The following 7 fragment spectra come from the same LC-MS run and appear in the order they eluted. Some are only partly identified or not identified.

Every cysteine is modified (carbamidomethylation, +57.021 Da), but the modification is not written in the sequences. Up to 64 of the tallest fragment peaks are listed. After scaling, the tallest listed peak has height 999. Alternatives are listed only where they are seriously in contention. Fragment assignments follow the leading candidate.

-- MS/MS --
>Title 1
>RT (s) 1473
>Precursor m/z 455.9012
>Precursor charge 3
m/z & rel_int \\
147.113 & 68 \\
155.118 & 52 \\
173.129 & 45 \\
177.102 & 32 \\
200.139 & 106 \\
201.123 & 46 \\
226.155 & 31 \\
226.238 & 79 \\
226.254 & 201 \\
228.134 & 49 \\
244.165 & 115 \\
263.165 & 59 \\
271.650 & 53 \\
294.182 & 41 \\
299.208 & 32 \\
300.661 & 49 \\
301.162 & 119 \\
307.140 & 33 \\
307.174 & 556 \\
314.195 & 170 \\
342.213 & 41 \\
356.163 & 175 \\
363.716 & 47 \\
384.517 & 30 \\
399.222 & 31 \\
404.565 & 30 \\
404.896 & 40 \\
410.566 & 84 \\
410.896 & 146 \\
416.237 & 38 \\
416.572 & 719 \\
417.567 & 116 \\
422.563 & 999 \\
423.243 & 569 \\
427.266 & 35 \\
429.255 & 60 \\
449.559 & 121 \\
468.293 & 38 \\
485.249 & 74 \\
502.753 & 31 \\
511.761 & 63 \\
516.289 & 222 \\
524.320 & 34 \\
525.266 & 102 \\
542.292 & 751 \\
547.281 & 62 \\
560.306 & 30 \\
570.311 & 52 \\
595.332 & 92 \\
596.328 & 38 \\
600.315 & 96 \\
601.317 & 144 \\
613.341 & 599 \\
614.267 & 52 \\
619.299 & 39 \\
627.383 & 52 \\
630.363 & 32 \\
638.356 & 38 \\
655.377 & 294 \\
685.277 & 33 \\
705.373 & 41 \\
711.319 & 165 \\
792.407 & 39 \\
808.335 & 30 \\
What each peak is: 542.292 (b_5), 613.341 (y_6-H3PO4), 423.243 (parent-H3PO4(3+)), 307.174 (y_6-H3PO4(2+)), 655.377 (b_6), 516.289 (y_5-H3PO4), 356.163 (y_6(2+)), 711.319 (y_6), 525.266 (b_5-NH3), 147.113 (y_1), 429.255 (y_4-H3PO4), 271.650 (b_5(2+)), 614.267 (y_5), 627.383 (a_6), 570.311 (y_11-H3PO4(2+)), 363.716 (y_7-H3PO4(2+)), 619.299 (y_11(2+)), 638.356 (b_6-NH3), 427.266 (b_4), 299.208 (b_3)
Possible peptides:
- KGIQDIPSGS[Phospho]RK (prob. 80%)
- KGIQDIPS[Phospho]GSRK (prob. 20%)

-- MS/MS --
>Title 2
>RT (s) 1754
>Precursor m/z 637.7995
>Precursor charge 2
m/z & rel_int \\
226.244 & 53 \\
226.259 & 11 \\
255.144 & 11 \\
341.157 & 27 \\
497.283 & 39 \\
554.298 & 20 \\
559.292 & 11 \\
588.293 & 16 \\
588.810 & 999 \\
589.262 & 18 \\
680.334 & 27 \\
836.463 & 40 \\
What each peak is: 588.810 (parent-H3PO4(2+)), 836.463 (y_7), 497.283 (y_4), 680.334 (b_6-H3PO4), 341.157 (b_3-H3PO4), 554.298 (y_9(2+)), 255.144 (y_2-NH3)
Possible peptides:
- S[Phospho]RDPLEPQPR (prob. 90%)

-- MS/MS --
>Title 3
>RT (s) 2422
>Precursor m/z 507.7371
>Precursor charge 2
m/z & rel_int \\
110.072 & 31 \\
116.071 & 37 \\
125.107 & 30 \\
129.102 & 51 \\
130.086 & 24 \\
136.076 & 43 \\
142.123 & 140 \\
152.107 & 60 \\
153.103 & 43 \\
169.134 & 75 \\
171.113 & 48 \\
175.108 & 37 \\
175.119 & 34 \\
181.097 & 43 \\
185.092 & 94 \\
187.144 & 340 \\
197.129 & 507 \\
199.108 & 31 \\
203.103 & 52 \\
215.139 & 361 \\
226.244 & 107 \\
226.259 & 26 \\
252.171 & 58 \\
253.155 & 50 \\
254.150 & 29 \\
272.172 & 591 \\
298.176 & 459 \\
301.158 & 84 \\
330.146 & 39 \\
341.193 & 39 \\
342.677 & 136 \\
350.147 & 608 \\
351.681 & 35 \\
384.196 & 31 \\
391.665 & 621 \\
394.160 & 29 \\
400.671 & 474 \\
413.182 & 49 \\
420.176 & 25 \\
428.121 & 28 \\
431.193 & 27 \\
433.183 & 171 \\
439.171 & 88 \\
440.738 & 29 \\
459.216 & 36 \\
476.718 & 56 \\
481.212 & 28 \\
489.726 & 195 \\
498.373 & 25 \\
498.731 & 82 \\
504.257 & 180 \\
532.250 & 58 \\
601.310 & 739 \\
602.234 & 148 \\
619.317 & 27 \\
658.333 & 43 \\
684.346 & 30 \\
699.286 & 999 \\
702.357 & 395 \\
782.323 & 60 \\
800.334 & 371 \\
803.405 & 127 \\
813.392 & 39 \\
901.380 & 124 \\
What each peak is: 699.286 (y_5), 601.310 (y_5-H3PO4), 391.665 (y_6-H2O(2+)), 350.147 (y_5(2+)), 272.172 (y_2), 197.129 (b_2-H2O), 400.671 (y_6(2+)), 298.176 (b_3-H2O), 702.357 (y_6-H3PO4), 800.334 (y_6), 215.139 (b_2), 187.144 (a_2), 504.257 (y_4-H3PO4), 602.234 (y_4), 803.405 (y_7-H3PO4), 901.380 (y_7), 185.092 (int TT-H2O), 439.171 (y_3), 301.158 (y_5-H3PO4(2+)), 498.731 (parent-H2O(2+)), 782.323 (y_6-H2O), 203.103 (int TT), 171.113 (int TP-CO), 136.076 (immonium Y), 181.097 (int TP-H2O), 341.193 (y_3-H3PO4), 175.108 (int TT-CO), 351.681 (y_6-H3PO4(2+)), 175.119 (y_1), 199.108 (int TP), 428.121 (int PYS[Phospho])
Possible peptides:
- LTTPYS[Phospho]PR (prob. 99%)

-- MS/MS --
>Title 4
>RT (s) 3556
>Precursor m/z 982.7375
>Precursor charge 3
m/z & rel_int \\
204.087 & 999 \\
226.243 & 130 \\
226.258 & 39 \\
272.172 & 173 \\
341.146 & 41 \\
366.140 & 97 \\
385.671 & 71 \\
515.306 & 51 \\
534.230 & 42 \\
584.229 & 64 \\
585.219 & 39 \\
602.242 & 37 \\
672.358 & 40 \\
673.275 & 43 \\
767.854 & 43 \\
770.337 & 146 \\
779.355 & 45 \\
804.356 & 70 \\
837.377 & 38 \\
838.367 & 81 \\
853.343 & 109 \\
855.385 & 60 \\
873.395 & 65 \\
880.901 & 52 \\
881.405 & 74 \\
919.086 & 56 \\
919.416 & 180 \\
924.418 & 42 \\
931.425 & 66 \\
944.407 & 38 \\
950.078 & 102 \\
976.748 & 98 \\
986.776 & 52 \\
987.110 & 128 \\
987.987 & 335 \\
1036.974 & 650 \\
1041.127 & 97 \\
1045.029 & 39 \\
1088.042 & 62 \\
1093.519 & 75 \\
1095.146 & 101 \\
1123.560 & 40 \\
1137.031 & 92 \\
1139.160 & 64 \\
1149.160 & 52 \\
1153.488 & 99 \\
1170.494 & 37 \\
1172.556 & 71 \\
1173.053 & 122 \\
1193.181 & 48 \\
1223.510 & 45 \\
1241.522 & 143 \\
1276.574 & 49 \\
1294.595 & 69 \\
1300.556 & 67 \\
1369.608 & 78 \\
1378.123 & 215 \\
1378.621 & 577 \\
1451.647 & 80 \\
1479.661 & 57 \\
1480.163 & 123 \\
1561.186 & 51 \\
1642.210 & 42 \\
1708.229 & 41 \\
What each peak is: 272.172 (y_2), 770.337 (y_6), 1241.522 (b_13), 853.343 (y_14(2+)), 950.078 (parent-H3PO4(3+)), 976.748 (parent-H2O(3+)), 385.671 (y_6(2+)), 804.356 (y_14-H3PO4(2+)), 1223.510 (b_13-H2O), 673.275 (y_5), 672.358 (y_6-H3PO4), 1170.494 (b_12)
Possible peptides:
- EAMSAASDGNHVAPPELM[Oxidation]GQS[Phospho]PPHS[Phospho]PR (prob. 60%)

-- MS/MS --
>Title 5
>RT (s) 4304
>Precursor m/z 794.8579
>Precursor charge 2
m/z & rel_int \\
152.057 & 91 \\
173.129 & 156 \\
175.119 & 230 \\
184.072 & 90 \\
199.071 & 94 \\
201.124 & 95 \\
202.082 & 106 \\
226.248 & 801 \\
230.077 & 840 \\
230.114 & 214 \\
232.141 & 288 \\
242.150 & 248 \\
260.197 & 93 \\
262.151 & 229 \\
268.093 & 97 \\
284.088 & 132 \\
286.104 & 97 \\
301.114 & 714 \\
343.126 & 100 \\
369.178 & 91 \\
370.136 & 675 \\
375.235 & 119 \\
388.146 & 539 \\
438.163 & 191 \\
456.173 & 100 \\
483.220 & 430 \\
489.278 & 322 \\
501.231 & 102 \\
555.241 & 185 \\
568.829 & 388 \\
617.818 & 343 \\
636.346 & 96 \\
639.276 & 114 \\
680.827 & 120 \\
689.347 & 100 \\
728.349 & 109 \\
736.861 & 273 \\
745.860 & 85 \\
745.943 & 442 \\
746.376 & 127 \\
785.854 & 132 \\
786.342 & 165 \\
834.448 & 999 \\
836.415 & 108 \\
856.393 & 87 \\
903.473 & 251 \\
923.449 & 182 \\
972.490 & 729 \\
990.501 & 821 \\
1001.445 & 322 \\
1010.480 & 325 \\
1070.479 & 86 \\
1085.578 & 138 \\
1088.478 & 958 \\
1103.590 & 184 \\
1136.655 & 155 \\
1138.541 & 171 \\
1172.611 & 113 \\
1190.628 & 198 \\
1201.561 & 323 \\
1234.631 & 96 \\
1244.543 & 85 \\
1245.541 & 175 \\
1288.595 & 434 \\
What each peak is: 834.448 (y_7), 1088.478 (y_9), 230.077 (b_2), 990.501 (y_9-H3PO4), 301.114 (b_3), 370.136 (b_4-H2O), 388.146 (b_4), 1288.595 (y_11), 483.220 (b_5-H2O), 1201.561 (y_10), 489.278 (y_4), 1001.445 (y_8), 903.473 (y_8-H3PO4), 175.119 (y_1), 262.151 (y_2), 1190.628 (y_11-H3PO4), 1103.590 (y_10-H3PO4), 786.342 (parent-NH3(2+)), 173.129 (int SI-CO), 785.854 (parent-H2O(2+)), 284.088 (b_3-NH3), 375.235 (y_3), 202.082 (a_2), 501.231 (b_5), 636.346 (y_5), 201.124 (int SI), 745.860 (parent-H3PO4(2+))
Possible peptides:
- NDASISS[Phospho]PTFNLSR (prob. 99%)

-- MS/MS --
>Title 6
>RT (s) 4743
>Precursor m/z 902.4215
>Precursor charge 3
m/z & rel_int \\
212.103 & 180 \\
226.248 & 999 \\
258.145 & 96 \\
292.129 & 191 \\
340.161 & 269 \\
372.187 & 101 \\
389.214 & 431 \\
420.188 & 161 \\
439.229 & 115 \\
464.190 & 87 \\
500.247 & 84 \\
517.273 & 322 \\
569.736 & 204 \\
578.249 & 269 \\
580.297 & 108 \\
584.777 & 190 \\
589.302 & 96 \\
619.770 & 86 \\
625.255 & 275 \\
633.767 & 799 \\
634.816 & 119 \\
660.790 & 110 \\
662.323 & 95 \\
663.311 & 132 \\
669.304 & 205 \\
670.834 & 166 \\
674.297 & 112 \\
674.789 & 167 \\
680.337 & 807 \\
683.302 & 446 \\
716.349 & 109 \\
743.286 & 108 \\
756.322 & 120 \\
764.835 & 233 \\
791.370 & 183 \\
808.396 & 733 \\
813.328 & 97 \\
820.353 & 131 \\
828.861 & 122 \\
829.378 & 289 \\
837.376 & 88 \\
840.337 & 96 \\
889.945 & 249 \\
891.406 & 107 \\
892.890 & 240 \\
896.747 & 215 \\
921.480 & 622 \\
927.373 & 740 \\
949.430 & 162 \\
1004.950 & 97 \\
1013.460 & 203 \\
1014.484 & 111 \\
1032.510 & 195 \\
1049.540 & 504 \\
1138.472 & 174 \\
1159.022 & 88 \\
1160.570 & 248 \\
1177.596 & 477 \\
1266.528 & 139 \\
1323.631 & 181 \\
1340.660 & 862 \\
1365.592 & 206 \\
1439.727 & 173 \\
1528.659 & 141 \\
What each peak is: 1340.660 (y_10), 680.337 (y_5), 633.767 (b_11(2+)), 927.373 (b_8), 808.396 (y_6), 921.480 (y_7), 1049.540 (y_8), 1177.596 (y_9), 683.302 (b_12(2+)), 389.214 (y_3), 517.273 (y_4), 625.255 (b_11-NH3(2+)), 340.161 (int PNQ), 889.945 (y_14(2+)), 1160.570 (y_9-NH3), 892.890 (b_15(2+)), 764.835 (b_13(2+)), 896.747 (parent-NH3(3+)), 1365.592 (b_12), 569.736 (b_10(2+)), 1013.460 (b_17(2+)), 1032.510 (y_8-NH3), 292.129 (int YQ), 584.777 (b_11-H3PO4(2+)), 791.370 (y_6-NH3), 1323.631 (y_10-NH3), 212.103 (int PN), 1138.472 (b_10), 1439.727 (y_11), 674.789 (b_12-NH3(2+)), 670.834 (y_10(2+)), 949.430 (b_16(2+)), 420.188 (int YQQ), 1528.659 (b_13), 1266.528 (b_11), 663.311 (y_5-NH3), 820.353 (b_14-NH3(2+)), 828.861 (b_14(2+)), 756.322 (b_13-NH3(2+)), 439.229 (int LNPN), 674.297 (b_12-H2O(2+)), 372.187 (y_3-NH3), 813.328 (b_7), 1004.950 (b_17-NH3(2+)), 258.145 (y_2-NH3), 589.302 (y_9(2+)), 662.323 (y_10-NH3(2+)), 1159.022 (b_19(2+)), 464.190 (b_8(2+)), 500.247 (y_4-NH3)
Possible peptides:
- SPS[Phospho]PNHLNPNQVYQQLQYQNQK (prob. 65%)
- S[Phospho]PSPNHLNPNQVYQQLQYQNQK (prob. 35%)

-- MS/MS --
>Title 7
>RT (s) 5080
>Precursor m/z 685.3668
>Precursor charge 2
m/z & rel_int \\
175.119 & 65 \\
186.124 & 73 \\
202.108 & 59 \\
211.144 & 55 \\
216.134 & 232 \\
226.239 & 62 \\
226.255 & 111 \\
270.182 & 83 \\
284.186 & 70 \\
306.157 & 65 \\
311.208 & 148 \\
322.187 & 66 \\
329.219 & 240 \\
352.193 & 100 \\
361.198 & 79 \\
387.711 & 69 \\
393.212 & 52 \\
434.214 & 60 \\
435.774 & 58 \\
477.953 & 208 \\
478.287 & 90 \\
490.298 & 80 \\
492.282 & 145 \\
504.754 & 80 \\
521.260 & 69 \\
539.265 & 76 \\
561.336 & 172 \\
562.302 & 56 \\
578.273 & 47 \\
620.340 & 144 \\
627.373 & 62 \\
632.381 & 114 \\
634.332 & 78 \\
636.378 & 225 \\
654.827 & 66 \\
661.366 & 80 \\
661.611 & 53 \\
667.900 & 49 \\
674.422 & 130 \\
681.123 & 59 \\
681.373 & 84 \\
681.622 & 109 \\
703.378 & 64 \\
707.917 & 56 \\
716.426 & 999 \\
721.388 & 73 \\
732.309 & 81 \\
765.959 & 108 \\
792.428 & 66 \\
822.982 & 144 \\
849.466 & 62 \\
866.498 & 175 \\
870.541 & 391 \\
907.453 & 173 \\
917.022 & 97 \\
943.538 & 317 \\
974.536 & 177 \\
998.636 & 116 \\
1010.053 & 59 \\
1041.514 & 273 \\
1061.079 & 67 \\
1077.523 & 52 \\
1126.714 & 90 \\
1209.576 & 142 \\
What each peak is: 943.538 (y_9-H3PO4), 1041.514 (y_9), 329.219 (b_3), 216.134 (b_2), 636.378 (parent-H3PO4(2+)), 311.208 (b_3-H2O), 270.182 (int LVG), 732.309 (y_6), 634.332 (y_6-H3PO4), 521.260 (y_9(2+)), 322.187 (y_2), 175.119 (y_1)
Possible peptides:
- SKLPLVGVSS[Phospho]FR (prob. 55%)
- SKLPLVGVS[Phospho]SFR (prob. 35%)

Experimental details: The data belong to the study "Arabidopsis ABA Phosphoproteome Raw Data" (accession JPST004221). Origin (species): Arabidopsis thaliana. Sample details: strain: Col-0; genotype: wild type; material: shoot; treatment: abscisic acid (ABA); dose: 50 µM; time: 90 min; extract: phosphopeptide enrichment (HAMMOC). Proteins were subjected to digestion with trypsin. For these measurements the instrument was Q Exactive and fragmentation was done by HCD.